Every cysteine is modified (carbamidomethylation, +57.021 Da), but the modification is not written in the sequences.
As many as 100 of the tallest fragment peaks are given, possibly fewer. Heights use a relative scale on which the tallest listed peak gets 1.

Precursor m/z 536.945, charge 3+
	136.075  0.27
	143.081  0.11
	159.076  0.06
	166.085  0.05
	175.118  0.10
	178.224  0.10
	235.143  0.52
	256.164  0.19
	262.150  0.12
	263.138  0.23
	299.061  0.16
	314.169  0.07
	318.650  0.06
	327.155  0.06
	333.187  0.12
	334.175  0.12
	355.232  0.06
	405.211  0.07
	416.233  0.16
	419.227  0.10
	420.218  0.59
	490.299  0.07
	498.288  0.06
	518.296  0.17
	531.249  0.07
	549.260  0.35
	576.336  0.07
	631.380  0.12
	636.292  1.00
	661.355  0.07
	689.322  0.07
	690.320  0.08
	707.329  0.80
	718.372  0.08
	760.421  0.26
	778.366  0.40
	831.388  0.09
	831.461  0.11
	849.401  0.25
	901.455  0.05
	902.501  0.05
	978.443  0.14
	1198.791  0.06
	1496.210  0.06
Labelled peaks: 175.118 is y1 +R, 262.150 is y2 +S, 333.187 is y3 +A, 420.218 is y4 +S, 549.260 is y5 +E, 636.292 is y6 +S, 318.650 is y6²⁺, 707.329 is y7 +A, 778.366 is y8 +A, 849.401 is y9 +A, 978.443 is y10 +E, 263.138 is b2 +VY, 334.175 is b3 +A, 405.211 is b4 +A, 518.296 is b5 +L, 631.380 is b6 +L, 760.421 is b7 +E, 831.461 is b8 +A, 902.501 is b9 +A, 531.249 is y5-H2O, 689.322 is y7-H2O, 831.388 is y9-H2O, 235.143 is a2, 490.299 is a5, 143.081 is int AA, 159.076 is int AS, 256.164 is int AAL, 314.169 is int LEA, 419.227 is int YAAL, 136.075 is imm(Y)
ID: VYAALLEAAASESASR (confident)
Explained intensity: 86%; Bond coverage: 14 of 15; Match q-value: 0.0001; Protein: ATP synthase gamma chain (atpG, A0R201); Species: Mycolicibacterium smegmatis; Order not shown by the fragments: V1-Y2

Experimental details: The sample originates from Mycolicibacterium smegmatis. Experimental condition: material: cells; genotype: ApeB-FLAG; treatment: anhydrotetracycline induction; dose: 10 ng/mL anhydrotetracycline; time: stationary phase (24 h); medium: Middlebrook 7H9 with 0.2% glycerol and 0.05% Tween 80; extract: anti-FLAG immunoprecipitation eluate. The digest was prepared with trypsin. Fragment spectra were generated by HCD and measured on Orbitrap Fusion Lumos.